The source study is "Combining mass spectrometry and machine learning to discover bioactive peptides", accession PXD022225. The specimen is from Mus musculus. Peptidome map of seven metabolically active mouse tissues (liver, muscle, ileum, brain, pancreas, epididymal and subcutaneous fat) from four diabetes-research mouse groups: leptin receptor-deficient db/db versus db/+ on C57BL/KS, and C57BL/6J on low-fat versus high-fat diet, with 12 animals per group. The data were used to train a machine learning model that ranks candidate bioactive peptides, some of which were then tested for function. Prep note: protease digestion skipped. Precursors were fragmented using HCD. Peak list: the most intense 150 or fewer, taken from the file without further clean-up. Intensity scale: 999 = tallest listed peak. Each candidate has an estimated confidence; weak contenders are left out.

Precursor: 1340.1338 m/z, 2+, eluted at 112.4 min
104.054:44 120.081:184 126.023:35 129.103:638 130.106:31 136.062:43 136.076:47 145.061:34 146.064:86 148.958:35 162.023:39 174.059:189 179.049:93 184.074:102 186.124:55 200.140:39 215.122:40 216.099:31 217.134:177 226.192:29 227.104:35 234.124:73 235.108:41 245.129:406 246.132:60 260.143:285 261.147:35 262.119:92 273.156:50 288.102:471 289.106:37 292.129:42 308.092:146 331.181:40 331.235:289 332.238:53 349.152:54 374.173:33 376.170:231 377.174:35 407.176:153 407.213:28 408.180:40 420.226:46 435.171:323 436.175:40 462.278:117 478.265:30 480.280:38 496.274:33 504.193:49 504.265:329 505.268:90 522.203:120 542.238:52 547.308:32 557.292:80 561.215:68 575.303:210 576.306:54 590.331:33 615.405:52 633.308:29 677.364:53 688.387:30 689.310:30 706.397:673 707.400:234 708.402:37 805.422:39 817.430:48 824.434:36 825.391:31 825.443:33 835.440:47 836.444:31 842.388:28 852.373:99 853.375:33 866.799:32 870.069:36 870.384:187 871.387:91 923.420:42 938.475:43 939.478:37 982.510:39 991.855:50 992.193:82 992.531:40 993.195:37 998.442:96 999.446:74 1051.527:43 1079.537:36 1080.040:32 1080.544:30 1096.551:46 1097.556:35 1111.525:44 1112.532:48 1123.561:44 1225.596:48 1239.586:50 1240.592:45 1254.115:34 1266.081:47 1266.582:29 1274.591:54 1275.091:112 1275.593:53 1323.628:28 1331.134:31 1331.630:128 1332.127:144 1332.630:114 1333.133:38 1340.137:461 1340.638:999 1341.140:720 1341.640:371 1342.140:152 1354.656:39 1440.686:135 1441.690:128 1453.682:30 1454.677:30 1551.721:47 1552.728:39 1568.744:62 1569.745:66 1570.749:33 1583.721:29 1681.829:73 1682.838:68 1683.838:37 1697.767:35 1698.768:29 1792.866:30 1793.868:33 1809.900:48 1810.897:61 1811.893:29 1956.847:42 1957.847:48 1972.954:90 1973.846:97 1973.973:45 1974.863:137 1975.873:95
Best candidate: [Acetyl]-MNFSGKYQLQSQENFEPFMKAI (very strong, 99%)
Calculated mass: 2678.2509 Da | Protein match: Fatty acid-binding protein, liver (Fabp1, P12710) | Position in protein: 1-22 | Neutral mass: 2678.253 Da | Order not fixed by the main ion series: G5-K6, S11-Q12, P17-F18, K20-A21
Ion assignments: imm(M) at 104.054, imm(F) at 120.081, imm(Y) at 136.076, SG internal at 145.061, a1 at 146.064, b1 at 174.059, GK internal at 186.124, KA internal at 200.140, QS internal at 216.099, PF-28 internal at 217.134, EP internal at 227.104, NF-28 internal at 234.124, FS internal at 235.108, PF internal at 245.129, PF internal+i at 246.132, MK internal at 260.143, MK internal+i at 261.147, NF internal at 262.119, SGK internal at 273.156, b2 at 288.102, b2+i at 289.106, YQ internal at 292.129, MKA internal at 331.181, y3 at 331.235, y3+i at 332.238, NFS internal at 349.152, FEP internal at 374.173, PFM internal at 376.170, PFM internal+i at 377.174, a3 at 407.176, FMK internal at 407.213, a3+i at 408.180, KYQ internal at 420.226, b3 at 435.171, b3+i at 436.175, y4 at 462.278, b4-18 at 504.193, PFMK internal at 504.265, PFMK internal+i at 505.268, b4 at 522.203, b5-18 at 561.215, PFMKA internal at 575.303, PFMKA internal+i at 576.306, b6-18 at 689.310, y6 at 706.397, y6+i at 707.400, y6+2i at 708.402, y7-18 at 817.430, y7 at 835.440, y7+i at 836.444, a7 at 842.388, b7-18 at 852.373, b7-18+i at 853.375, b7 at 870.384, b7+i at 871.387, y8 at 982.510, b8 at 998.442, b8+i at 999.446, y18^2 at 1079.537, y18^2+i at 1080.040, y18^2+2i at 1080.544, y9 at 1096.551, y9+i at 1097.556, b9 at 1111.525, b9+i at 1112.532, y10 at 1225.596, b10 at 1239.586, b10+i at 1240.592, b21-17^2 at 1266.081, b21-17^2+i at 1266.582, b21^2 at 1274.591, b21^2+i at 1275.091, b21^2+2i at 1275.593, prec-18^2 at 1331.134, prec-17^2 at 1331.630, prec-17^2+i at 1332.127, prec-17^2+2i at 1332.630, prec-17^2+3i at 1333.133, prec^2 at 1340.137, prec^2+i at 1340.638, prec^2+2i at 1341.140, prec^2+3i at 1341.640, y12 at 1440.686, y12+i at 1441.690, b12 at 1454.677, y13-17 at 1551.721, y13-17+i at 1552.728, y13 at 1568.744, y13+i at 1569.745, y13+2i at 1570.749, b13 at 1583.721, y14 at 1681.829, y14+i at 1682.838, y14+2i at 1683.838, b14 at 1697.767, b14+i at 1698.768, y15-17 at 1792.866, y15-17+i at 1793.868, y15 at 1809.900, y15+i at 1810.897, y15+2i at 1811.893, b16-17 at 1956.847, b16-17+i at 1957.847, y16 at 1972.954, y16+i at 1973.973